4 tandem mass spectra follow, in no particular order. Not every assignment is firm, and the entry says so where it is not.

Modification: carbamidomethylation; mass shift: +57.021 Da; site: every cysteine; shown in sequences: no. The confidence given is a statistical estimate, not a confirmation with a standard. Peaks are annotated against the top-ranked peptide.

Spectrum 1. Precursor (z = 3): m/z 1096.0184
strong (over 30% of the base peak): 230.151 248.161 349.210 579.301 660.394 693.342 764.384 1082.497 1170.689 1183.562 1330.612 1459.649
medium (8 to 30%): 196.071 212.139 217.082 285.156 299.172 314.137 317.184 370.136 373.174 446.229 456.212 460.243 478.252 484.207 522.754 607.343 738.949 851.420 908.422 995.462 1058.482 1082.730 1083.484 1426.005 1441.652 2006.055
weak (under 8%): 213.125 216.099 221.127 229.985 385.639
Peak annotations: nothing assigned
Best hit: unidentified

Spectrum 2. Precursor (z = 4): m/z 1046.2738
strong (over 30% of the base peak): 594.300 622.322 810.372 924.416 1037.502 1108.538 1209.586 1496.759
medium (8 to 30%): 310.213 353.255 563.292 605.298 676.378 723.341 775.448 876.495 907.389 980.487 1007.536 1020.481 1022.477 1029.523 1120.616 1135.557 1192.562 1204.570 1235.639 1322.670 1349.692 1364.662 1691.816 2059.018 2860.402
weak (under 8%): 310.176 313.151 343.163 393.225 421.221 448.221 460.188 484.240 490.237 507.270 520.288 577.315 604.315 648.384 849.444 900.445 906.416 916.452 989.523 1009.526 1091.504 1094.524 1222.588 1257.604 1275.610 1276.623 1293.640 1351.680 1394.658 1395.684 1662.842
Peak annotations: 924.416: y8, 1037.502: y9, 1209.586: y11, 1108.538: y10, 1496.759: b14, 810.372: y7, 594.300: y5, 907.389: y8-NH3, 676.378: b7, 775.448: b8, 1349.692: b13, 723.341: y6, 1007.536: b10, 1322.670: y12, 1235.639: b12, 1020.481: y9-NH3, 1192.562: y11-NH3, 1120.616: b11, 876.495: b9, 563.292: internal PTNLH, 2860.402: b27, 605.298: y11++, 343.163: internal LDN, 313.151: internal PTN, 577.315: b6, 507.270: y4, 1091.504: y10-NH3, 421.221: internal PSHV, 989.523: b10-H2O, 490.237: y4-NH3, 393.225: y3, 906.416: y8-H2O, 648.384: a7, 520.288: internal PSHVV, 460.188: internal PM[Oxidation]SQ
Best hit: AALPSHVVTMLDNFPTNLHPM[Oxidation]SQLSAAITALNSESNFAR 98%
Calculated monoisotopic mass: 4181.0674 Da

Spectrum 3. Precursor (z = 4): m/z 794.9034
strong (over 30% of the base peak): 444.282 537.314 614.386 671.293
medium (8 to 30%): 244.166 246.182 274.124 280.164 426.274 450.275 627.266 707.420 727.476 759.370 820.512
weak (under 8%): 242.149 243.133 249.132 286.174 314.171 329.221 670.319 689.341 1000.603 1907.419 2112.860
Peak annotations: 444.282: y4, 614.386: y6, 727.476: y7, 274.124: internal AMA, 426.274: y4-H2O, 759.370: b8, 246.182: y2, 314.171: internal AIE, 242.149: internal AAV, 670.319: b7-H2O, 329.221: y3-H2O, 243.133: internal IE, 286.174: b3
Best hit: TAIEAMAAVFGGTQSLHTNSFDEALGLPTVK 60%

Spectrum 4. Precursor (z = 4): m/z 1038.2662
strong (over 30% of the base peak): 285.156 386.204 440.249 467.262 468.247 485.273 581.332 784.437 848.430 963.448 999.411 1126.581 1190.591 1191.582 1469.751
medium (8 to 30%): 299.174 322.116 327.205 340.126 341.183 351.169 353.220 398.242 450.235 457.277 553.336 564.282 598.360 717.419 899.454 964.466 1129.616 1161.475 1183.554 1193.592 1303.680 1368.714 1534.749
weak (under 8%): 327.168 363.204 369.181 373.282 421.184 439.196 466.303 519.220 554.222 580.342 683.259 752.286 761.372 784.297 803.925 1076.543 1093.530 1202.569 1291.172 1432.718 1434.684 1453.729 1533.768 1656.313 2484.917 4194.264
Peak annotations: 485.273: b5, 468.247: b5-NH3, 848.430: y7, 386.204: b4, 285.156: internal ANV, 963.448: y8, 581.332: b6-NH3, 1126.581: y10-CH4SO, 467.262: b5-H2O, 1190.591: y10, 784.437: y7-CH4SO, 1368.714: y12-CH4SO, 1303.680: y11, 598.360: b6, 327.205: internal NVI, 398.242: internal LANV, 299.174: internal LAN, 564.282: y4, 457.277: a5, 580.342: b6-H2O, 1432.718: y12, 1076.543: y9, 1533.768: y13, 369.181: b4-NH3
Best hit: SLANVILGGYGTTSTAGGKPM[Oxidation]EISGTHTEINLDNAVEM[Oxidation]IR 90%
Calculated monoisotopic mass: 4149.0358 Da

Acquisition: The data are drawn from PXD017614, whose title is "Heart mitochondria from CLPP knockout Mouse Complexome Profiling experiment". The sample comes from Mus musculus. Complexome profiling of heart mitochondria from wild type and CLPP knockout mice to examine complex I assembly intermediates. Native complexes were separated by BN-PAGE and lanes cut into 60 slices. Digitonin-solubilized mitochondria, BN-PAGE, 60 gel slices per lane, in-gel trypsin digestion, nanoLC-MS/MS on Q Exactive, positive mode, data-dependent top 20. The digestion used trypsin. Spectrometer: Q Exactive. Fragments with a clear isotope pattern were recalculated as singly charged ions.